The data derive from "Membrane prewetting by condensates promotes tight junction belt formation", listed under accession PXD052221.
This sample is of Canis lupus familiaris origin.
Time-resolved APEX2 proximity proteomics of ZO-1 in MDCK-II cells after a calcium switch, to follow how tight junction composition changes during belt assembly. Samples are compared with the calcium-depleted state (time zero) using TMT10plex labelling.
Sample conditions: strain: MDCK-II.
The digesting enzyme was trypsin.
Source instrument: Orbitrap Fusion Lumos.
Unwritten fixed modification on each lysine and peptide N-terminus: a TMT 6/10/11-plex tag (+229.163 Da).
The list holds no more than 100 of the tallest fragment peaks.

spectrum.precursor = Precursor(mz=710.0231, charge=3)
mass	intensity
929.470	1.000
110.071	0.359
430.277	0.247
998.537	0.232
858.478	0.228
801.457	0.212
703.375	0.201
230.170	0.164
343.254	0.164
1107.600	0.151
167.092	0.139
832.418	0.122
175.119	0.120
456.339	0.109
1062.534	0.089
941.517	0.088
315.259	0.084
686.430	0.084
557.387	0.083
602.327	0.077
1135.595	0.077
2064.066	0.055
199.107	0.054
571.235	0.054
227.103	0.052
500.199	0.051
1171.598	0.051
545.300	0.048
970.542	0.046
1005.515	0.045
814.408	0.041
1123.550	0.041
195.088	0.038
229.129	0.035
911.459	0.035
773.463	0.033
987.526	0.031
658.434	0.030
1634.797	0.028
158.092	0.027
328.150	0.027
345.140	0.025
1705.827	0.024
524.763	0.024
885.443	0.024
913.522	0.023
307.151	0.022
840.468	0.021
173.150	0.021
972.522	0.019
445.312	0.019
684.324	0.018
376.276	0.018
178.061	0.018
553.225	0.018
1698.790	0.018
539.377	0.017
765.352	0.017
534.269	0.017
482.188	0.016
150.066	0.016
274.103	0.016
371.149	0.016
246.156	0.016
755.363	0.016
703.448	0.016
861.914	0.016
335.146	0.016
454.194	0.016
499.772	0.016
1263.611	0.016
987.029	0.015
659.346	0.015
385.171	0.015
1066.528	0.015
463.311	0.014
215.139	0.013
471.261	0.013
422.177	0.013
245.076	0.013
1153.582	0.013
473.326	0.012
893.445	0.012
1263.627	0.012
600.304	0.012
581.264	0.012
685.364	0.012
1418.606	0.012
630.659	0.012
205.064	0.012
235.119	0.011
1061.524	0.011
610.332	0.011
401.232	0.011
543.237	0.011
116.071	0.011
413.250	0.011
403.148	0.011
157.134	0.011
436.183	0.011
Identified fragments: {"110.071": "H immonium", "158.092": "y1-NH3+", "167.092": "internal-GH-CO", "175.119": "y1+", "195.088": "internal-GH", "199.107": "internal-PE-CO", "205.064": "internal-GM(+15.99)", "215.139": "internal-LT", "227.103": "internal-PE", "229.129": "y2-NH3+", "230.170": "tag ion", "235.119": "internal-HP", "245.076": "internal-ED", "246.156": "y2+", "274.103": "internal-TGD", "315.259": "a1+", "328.150": "internal-PET", "343.254": "b1+", "345.140": "internal-TGDA", "385.171": "internal-PETG", "403.148": "internal-TEDG", "413.250": "y4-NH3+", "430.277": "y4+", "456.339": "b2+", "500.199": "internal-PETGD", "524.763": "y10-H2O++", "539.377": "b3-H2O+", "545.300": "y5+", "557.387": "b3+", "571.235": "internal-PETGDA", "600.304": "b9++", "602.327": "y6+", "658.434": "a4+", "685.364": "y7-H2O+", "686.430": "b4+", "703.375": "y7+", "773.463": "a5+", "801.457": "b5+", "814.408": "y8-H2O+", "832.418": "y8+", "840.468": "b6-H2O+", "858.478": "b6+", "911.459": "y9-H2O+", "929.470": "y9+", "941.517": "b7-CH4SO+", "998.537": "b8-CH4SO+", "1005.515": "b7+", "1062.534": "b8+", "1066.528": "y10+", "1123.550": "y11+", "1135.595": "b9-CH4SO+", "1263.611": "y13-CH4SO+", "1634.797": "b14-CH4SO+", "1698.790": "b14+", "1705.827": "b15-CH4SO+"}
Shortlist:
1) ILTEDGM(+15.99)GHPETGDAIAR (prob. 0.99)
PTMs: oxidation on M7; Formula: C86[13C]4H147N24[15N]O32S; Matched intensity: 84%; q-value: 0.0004; Species: Canis lupus